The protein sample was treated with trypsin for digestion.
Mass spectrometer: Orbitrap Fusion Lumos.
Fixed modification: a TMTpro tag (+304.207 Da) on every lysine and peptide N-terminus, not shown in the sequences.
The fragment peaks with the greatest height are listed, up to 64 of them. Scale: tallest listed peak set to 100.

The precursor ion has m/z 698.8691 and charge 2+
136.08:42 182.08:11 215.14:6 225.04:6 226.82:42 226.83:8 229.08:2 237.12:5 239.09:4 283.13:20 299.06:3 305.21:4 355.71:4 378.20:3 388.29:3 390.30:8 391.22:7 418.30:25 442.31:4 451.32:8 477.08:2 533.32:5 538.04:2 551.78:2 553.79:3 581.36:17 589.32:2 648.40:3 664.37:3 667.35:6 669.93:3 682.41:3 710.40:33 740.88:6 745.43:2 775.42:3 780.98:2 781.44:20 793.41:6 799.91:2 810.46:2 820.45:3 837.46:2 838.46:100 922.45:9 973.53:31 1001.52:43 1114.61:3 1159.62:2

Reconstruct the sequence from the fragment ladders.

Neutral precursor mass: 1395.724 Da, from m/z 698.8691 at charge 2+.

The b-ion series, read from the N-terminus, with a start of 1.007 (one proton):
b1 418.30: +417.29 = L/I with the terminal +304.21
b2 581.36: +163.06 = Y
b3 710.40: +129.04 = E
b4 781.44: +71.04 = A
b5 838.46: +57.02 = G
b6 1001.52: +163.06 = Y
b7 1114.61: +113.09 = L/I
Gap between the last b ion and the whole peptide (MH+, less water): 264.11 = a mass that would fit T + Y

These singly charged ions give only part of the sequence: LYEAGYL[264.11]. L stands for leucine or isoleucine, which have the same mass.

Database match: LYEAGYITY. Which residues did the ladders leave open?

The gap of 264.11 is TY, calculated 264.111.
The peptide's calculated mass is 1395.725 Da.

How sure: 99%
Identified fragments:
mz,ion
182.08,y1
283.13,y2
418.30,b1
581.36,b2
710.40,b3
781.44,b4
838.46,b5
1001.52,b6
1114.61,b7
378.20,y3-H2O
820.45,b5-H2O
390.30,a1
682.41,a3
973.53,a6
215.14,IT internal
136.08,immonium Y
305.21,tag ion